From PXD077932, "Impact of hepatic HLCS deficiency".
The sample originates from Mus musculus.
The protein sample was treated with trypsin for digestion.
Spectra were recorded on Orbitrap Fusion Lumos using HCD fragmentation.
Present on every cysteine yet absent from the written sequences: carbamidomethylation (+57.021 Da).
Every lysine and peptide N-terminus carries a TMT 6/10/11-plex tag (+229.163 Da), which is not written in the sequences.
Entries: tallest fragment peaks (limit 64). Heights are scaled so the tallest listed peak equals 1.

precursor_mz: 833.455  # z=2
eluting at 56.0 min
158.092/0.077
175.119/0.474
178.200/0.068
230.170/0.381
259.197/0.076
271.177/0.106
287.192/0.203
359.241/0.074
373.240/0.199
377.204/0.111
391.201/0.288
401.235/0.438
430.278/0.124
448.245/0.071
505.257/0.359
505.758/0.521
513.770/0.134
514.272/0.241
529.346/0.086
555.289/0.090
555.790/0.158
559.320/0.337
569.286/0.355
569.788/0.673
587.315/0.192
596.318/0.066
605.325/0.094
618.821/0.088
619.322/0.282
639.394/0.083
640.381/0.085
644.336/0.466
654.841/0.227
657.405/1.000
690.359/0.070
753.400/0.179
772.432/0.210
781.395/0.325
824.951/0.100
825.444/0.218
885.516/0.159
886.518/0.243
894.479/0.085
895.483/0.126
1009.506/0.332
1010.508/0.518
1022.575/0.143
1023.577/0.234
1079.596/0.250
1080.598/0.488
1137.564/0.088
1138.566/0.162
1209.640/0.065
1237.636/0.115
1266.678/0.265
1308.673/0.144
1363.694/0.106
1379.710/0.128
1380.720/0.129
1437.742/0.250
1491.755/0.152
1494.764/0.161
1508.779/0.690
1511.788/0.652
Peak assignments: 657.405 -> y6, 175.119 -> y1, 644.336 -> b4, 401.235 -> b2, 230.170 -> whole tag, 505.257 -> b7^2, 569.286 -> b8^2, 559.320 -> a3, 1009.506 -> b7, 781.395 -> b5, 1079.596 -> y10, 772.432 -> y7, 287.192 -> b1, 373.240 -> a2, 587.315 -> b3, 753.400 -> a5, 885.516 -> y8, 1022.575 -> y9, 1380.720 -> y12+i, 1379.710 -> y12, 430.278 -> y4, 271.177 -> y2-NH3, 618.821 -> b9^2, 1137.564 -> b8, 529.346 -> y5, 640.381 -> y6-NH3, 894.479 -> b6, 158.092 -> y1-NH3, 259.197 -> a1, 359.241 -> y3, 690.359 -> y12^2
Rank 1: GNWGHLDQVAALR
Assignment confidence: very strong
Modifications: only the fixed ones; Chemical formula: C71[13C]4H117N22[15N]O20; Share of listed intensity explained: 48%; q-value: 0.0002; Source protein: Carboxylesterase 1D (Ces1d, Q8VCT4); Location: 187-199; Observed mass: 1664.895 Da; Order not shown by the fragments: A11-L12